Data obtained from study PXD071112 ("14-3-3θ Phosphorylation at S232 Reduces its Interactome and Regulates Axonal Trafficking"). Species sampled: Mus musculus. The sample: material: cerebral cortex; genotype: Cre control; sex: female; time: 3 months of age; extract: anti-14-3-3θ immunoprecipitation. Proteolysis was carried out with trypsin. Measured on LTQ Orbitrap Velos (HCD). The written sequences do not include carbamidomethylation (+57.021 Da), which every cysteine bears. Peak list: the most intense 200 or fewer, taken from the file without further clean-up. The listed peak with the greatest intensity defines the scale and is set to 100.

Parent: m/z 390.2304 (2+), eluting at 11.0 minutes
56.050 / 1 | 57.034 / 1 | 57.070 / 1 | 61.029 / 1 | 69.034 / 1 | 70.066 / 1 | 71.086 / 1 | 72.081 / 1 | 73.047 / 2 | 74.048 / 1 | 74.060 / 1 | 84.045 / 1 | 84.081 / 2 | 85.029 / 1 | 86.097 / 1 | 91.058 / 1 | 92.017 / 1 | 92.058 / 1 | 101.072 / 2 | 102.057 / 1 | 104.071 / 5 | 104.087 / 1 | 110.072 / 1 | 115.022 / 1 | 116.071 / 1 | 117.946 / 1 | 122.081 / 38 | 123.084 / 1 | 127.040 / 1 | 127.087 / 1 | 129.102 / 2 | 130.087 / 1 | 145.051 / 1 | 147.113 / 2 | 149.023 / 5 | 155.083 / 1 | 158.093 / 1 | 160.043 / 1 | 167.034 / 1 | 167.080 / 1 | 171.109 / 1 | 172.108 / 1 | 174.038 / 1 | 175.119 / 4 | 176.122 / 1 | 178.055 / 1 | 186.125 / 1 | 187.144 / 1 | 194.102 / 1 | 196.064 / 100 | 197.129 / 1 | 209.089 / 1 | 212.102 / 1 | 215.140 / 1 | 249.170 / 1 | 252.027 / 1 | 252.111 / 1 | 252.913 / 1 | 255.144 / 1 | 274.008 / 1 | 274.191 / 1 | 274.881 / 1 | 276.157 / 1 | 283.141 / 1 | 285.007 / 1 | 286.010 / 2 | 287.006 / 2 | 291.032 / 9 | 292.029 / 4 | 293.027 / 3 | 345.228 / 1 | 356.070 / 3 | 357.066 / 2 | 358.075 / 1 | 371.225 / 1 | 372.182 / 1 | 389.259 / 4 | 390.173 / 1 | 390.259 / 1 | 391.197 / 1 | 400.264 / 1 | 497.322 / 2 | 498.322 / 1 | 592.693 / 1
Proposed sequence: [+26.0157]-QGAPKPR - 25%
Matched peaks: 70.066 is imm(P), 84.045 is imm(Q-NH3), 84.081 is imm(K-NH3), 101.072 is imm(Q), 127.087 is a1, 155.083 is b1, 158.093 is y1-NH3, 175.119 is y1, 176.122 is y1 isotope, 212.102 is b2, 255.144 is a3, 283.141 is b3, 400.264 is y3, 497.322 is y4, 498.322 is y4 isotope